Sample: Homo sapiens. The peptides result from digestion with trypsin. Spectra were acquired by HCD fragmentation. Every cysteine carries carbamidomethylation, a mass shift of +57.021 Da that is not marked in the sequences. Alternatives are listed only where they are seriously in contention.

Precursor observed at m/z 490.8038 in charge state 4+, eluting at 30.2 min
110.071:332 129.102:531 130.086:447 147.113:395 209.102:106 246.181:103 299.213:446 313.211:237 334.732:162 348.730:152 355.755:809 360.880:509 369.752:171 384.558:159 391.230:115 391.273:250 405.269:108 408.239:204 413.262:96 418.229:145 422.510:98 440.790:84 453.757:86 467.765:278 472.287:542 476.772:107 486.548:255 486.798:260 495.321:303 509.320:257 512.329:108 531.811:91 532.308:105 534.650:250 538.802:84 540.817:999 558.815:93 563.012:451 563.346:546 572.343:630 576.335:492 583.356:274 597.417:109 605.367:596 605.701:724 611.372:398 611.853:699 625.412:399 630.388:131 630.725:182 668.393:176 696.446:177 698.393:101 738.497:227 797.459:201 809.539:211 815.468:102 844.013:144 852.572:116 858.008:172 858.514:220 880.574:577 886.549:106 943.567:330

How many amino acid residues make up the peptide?
19 residues.

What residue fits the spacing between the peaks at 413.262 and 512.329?
The spacing of 99.067 matches valine (V), whose residue mass is 99.068.

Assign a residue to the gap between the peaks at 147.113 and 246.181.
The distance between the peaks is 99.068, which fits the residue mass of valine (V), 99.068.

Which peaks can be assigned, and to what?
540.817,y10++
605.701,b18+++ isotope
611.853,y12++
572.343,b17+++
605.367,b18+++
880.574,b9+
472.287,y9++
129.102,y1-H2O+
360.880,y10+++
576.335,y11++
130.086,y1-NH3+
625.412,b6+
147.113,y1+
110.071,imm. H
943.567,y9+
486.798,precursor-NH3++++ isotope
509.320,b10++
486.548,precursor-NH3++++
534.650,b16+++
313.211,b6++
738.497,b7+
858.514,b17++ isotope
809.539,b8+
408.239,y12+++
630.725,y18+++ isotope
668.393,y13++
858.008,b17++
369.752,b7++
384.558,y11+++
844.013,y16-NH3++
630.388,y18+++
852.572,a9+
597.417,a6+
405.269,b8++
512.329,b5+
886.549,y8+
209.102,AH internal
532.308,y10-NH3++
246.181,y2+
413.262,b4+
531.811,y10-H2O++
440.790,b9++

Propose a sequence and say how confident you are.
1) AGKRVLIAAHGNSLRGIVK | very strong, 99%

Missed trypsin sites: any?
The peptide has 3, after K3, R4 and R15.